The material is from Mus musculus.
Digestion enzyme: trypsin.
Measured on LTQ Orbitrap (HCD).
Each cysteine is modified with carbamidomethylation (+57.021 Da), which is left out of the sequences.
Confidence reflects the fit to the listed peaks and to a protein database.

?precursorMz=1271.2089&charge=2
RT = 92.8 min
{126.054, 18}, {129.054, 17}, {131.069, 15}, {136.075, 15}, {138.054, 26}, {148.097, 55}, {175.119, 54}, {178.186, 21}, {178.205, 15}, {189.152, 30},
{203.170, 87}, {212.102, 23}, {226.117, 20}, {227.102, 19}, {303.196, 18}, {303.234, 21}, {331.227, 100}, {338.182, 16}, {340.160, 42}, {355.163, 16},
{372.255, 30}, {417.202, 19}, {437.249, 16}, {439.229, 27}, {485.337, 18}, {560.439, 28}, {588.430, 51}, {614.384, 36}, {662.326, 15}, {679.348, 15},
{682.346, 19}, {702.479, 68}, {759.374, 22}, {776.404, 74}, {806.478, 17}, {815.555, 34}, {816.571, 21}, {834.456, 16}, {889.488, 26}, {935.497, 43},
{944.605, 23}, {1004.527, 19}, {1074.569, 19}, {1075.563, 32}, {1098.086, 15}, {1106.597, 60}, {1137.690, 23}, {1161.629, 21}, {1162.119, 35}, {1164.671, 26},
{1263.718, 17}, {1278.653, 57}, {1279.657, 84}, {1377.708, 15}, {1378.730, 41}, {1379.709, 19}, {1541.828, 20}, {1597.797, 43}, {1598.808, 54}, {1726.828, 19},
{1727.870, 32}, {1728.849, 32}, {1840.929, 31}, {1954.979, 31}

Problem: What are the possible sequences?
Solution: (+32.06)-VAQPK(+32.06)NLEGYVGFANLPNQVYR
Assignment confidence: 90%
Other candidates: none in contention

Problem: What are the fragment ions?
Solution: 331.227 -> b3; 203.170 -> b2; 1279.657 -> y11 iso1; 776.404 -> y6; 702.479 -> b6; 1278.653 -> y11; 175.119 -> y1; 1598.808 -> y14 iso1; 588.430 -> b5; 1597.797 -> y14; 340.160 -> int PNQ; 614.384 -> int PK(+32.06)NLE; 815.555 -> b7; 372.255 -> int PK(+32.06)N; 560.439 -> a5; 439.229 -> int NLPN; 889.488 -> y7; 1164.671 -> b10; 944.605 -> b8; 212.102 -> int PN; 759.374 -> y6-NH3; 1161.629 -> y20-NH3 2+; 303.234 -> a3; 226.117 -> int QP; 1074.569 -> y9; 1726.828 -> y15; 485.337 -> int PK(+32.06)NL; 338.182 -> y2; 437.249 -> y3; 662.326 -> y5-NH3; 136.075 -> immonium Y; 1377.708 -> y12; 679.348 -> y5

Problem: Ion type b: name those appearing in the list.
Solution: b2, b3, b5, b6, b7, b8 and b10.